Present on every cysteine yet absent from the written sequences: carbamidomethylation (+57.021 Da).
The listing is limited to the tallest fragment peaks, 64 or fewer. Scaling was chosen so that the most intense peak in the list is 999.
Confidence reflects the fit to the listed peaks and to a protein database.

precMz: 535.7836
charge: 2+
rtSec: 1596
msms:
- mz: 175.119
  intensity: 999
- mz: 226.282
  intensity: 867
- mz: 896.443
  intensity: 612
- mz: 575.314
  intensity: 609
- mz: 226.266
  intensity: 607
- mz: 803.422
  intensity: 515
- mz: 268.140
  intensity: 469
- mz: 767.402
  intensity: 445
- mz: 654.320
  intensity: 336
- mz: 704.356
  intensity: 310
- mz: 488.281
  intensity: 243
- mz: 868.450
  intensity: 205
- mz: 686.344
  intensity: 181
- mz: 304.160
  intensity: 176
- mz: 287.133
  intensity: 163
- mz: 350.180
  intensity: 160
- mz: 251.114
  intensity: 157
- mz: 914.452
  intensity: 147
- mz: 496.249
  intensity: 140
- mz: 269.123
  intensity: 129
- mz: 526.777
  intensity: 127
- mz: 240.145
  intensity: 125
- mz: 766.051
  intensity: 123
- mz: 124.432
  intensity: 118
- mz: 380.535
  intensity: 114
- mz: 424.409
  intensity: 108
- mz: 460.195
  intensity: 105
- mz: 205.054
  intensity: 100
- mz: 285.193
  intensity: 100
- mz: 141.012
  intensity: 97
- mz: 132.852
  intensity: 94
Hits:
  [Glu->pyro-Glu]-ERVESAIER	75%
  other	25%
Neutral mass: 1069.553 Da
Ion assignments:
| m/z | ion |
|---|---|
| 175.119 | y1+ |
| 304.160 | y2+ |
| 488.281 | y4+ |
| 575.314 | y5+ |
| 704.356 | y6+ |
| 803.422 | y7+ |
| 268.140 | b2+ |
| 496.249 | b4+ |
| 654.320 | b6+ |
| 767.402 | b7+ |
| 896.443 | b8+ |
| 287.133 | y2-NH3+ |
| 686.344 | y6-H2O+ |
| 251.114 | b2-NH3+ |
| 350.180 | b3-NH3+ |
| 240.145 | a2+ |
| 868.450 | a8+ |
| 526.777 | precursor-H2O++ |

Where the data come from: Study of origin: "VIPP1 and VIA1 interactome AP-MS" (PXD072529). Species in the dataset: Synechocystis sp. PCC 6803 and Chlamydomonas reinhardtii. Sample details: extract: co-immunoprecipitation eluate, in-gel trypsin digest. The protease here was trypsin. How were the ions fragmented? By HCD.